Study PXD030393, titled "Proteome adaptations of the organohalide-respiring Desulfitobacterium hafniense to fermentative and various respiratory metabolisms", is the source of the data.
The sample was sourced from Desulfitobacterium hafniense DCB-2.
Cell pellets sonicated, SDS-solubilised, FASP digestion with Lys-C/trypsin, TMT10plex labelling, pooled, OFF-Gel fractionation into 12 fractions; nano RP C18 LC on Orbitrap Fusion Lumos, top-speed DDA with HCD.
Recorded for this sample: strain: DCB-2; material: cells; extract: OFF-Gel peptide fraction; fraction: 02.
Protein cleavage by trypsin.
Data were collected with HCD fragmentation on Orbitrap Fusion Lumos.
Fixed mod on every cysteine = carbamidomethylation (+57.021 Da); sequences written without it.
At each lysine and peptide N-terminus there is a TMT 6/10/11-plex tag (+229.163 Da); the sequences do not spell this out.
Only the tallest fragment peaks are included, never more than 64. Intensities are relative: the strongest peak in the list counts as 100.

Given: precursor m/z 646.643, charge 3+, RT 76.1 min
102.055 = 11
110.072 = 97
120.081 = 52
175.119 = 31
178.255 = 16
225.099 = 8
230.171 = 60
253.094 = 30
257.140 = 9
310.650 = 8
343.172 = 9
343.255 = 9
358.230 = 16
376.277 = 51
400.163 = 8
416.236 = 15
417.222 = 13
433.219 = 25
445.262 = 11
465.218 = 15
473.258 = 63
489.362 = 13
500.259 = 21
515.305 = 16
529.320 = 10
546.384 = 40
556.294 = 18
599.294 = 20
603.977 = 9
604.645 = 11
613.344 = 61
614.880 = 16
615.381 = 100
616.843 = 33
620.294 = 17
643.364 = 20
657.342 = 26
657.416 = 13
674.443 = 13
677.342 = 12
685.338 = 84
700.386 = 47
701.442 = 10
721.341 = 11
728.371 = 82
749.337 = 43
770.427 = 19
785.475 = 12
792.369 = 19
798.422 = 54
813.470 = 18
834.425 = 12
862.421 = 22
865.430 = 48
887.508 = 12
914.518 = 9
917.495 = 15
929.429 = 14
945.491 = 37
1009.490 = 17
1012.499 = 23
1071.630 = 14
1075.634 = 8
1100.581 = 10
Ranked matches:
* QDM[Oxidation]ELFHDLM[Oxidation]NQR - almost certain
Mods: oxidation on M3 and oxidation on M10; Chemical formula: C78[13C]4H129N22[15N]O27S2; Calculated mass: 1936.8974 Da; Intensity explained: 60%; Backbone bonds with an ion: 10 of 12; Protein's organism: Desulfitobacterium hafniense
Fragment assignments: 102.055 imm. E | 110.072 imm. H | 120.081 imm. F | 175.119 y1 | 230.171 cleaved tag | 358.230 b1 | 400.163 FHD internal | 417.222 y3 | 433.219 y7-CH4SO++ | 445.262 a2 | 465.218 y7++ | 473.258 b2 | 500.259 y4-CH4SO | 556.294 b3-CH4SO | 613.344 y5-CH4SO | 620.294 b3 | 677.342 y5 | 685.338 b4-CH4SO | 721.341 a4 | 728.371 y6-CH4SO | 749.337 b4 | 792.369 y6 | 798.422 b5-CH4SO | 834.425 a5 | 862.421 b5 | 865.430 y7-CH4SO | 929.429 y7 | 945.491 b6-CH4SO | 1009.490 b6 | 1012.499 y8-CH4SO